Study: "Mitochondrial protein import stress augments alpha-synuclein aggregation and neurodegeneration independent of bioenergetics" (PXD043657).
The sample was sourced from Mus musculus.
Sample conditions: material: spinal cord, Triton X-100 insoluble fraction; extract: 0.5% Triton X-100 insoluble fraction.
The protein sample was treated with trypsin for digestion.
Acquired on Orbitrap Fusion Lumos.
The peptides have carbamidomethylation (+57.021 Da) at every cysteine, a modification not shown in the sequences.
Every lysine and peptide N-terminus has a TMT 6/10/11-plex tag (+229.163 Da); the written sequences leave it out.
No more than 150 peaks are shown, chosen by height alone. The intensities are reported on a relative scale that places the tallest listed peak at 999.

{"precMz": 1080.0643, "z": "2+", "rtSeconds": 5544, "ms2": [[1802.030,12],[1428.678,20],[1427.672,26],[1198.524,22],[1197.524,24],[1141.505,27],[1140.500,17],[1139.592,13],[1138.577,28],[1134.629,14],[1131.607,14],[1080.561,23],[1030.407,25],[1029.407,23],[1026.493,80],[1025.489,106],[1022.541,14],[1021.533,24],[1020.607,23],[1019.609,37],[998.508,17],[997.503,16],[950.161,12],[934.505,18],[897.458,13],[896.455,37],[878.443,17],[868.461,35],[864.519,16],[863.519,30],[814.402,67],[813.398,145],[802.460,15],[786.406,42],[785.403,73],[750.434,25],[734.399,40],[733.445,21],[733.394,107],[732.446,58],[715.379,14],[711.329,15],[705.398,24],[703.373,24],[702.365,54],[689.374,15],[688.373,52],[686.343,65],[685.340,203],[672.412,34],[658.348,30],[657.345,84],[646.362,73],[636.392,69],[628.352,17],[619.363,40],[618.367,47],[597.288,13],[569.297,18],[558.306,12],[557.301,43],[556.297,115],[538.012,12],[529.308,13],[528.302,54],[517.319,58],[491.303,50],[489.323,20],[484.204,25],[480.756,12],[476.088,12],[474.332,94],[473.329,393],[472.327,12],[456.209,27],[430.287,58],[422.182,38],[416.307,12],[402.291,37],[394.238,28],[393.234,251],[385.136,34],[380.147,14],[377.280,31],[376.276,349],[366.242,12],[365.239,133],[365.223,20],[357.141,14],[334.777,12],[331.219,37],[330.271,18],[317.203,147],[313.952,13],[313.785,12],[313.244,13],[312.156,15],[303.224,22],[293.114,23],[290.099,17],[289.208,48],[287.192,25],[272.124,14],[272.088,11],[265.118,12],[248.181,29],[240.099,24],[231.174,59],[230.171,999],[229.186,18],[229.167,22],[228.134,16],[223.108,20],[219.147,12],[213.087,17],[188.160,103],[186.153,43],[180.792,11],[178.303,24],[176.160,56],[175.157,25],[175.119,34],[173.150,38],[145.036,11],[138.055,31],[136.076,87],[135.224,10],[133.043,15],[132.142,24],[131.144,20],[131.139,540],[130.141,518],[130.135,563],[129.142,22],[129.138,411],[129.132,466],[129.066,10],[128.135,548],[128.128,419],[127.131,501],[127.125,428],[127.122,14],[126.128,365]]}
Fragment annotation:
ion	m/z
y1 +K	376.276
y2 +D	491.303
y4 +LQ	732.446
y6 +SD	934.505
y7 +S	1021.533
y8 +L	1134.629
b1 +S	317.203
b2 +L	430.287
b3 +S	517.319
b4 +E	646.362
b5 +S	733.394
b6 +Y	896.455
b8 +EL	1138.577
b11 +SSD	1427.672
y12-NH3++	813.398
b4-H2O	628.352
b5-H2O	715.379
b6-H2O	878.443
a1	289.208
a2	402.291
a3	489.323
a4	618.367
a5	705.398
a6	868.461
internal SSD-H2O	272.088
internal SSD	290.099
internal ESY	380.147
imm. Y	136.076
whole tag	230.171
reporter	126.128
reporter	127.122
reporter	127.125
reporter	127.131
reporter	128.128
reporter	128.135
reporter	129.132
reporter	129.138
reporter	129.142
reporter	130.135
reporter	130.141
reporter	131.139
reporter	131.144
reporter M+1	132.142
whole tag M+1	231.174
y1 M+1	377.280
y4 M+1	733.445
b5 M+1	734.399
b6 M+1	897.458
y7 M+1	1022.541
b11 M+1	1428.678
Assignment: SLSESYELSSDLQDK
Match probability: 99%
Calculated mass: 2158.1047 Da; Explained intensity: 68%; Cleavages seen: 12 of 14; Protein match: IQ motif and SEC7 domain-containing protein 1 (Iqsec1, Q8R0S2); Position in protein: 104-118; Species: Mus musculus; Observed mass: 2158.114 Da